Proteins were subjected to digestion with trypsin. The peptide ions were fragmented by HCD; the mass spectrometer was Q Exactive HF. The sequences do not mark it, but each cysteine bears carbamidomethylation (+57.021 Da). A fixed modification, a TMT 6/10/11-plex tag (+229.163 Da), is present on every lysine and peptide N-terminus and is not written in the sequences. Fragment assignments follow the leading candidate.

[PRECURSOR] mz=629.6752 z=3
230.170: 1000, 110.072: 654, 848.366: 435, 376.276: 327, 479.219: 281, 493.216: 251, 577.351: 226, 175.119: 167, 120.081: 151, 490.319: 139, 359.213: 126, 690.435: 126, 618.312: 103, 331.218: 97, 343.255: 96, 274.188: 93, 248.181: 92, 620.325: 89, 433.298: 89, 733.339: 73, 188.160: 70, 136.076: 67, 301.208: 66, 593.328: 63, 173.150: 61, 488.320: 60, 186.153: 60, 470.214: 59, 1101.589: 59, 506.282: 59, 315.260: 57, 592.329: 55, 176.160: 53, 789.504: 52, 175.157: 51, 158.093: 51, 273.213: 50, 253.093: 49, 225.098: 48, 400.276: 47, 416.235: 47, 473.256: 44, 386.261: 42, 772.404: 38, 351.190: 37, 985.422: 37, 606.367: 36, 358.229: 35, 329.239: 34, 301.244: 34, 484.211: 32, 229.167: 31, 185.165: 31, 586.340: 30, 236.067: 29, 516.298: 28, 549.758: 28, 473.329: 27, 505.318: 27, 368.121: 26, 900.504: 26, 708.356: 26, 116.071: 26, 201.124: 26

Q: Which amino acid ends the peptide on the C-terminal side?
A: Lysine, K.

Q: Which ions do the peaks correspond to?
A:
376.276 y1
433.298 y2
490.319 y3
577.351 y4
690.435 y5
789.504 y6
343.255 b1
618.312 b3
733.339 b4
848.366 b5
985.422 b6
493.216 b6^2
549.758 b7^2
484.211 b6-H2O^2
315.260 a1
201.124 int IS
225.098 int DH-CO
253.093 int DH
368.121 int DDH
110.072 imm H
230.170 cleaved tag

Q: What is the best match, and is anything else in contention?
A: ICDDDHLVISGGK
Assignment confidence: 0.99

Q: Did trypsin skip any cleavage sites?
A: No site was missed.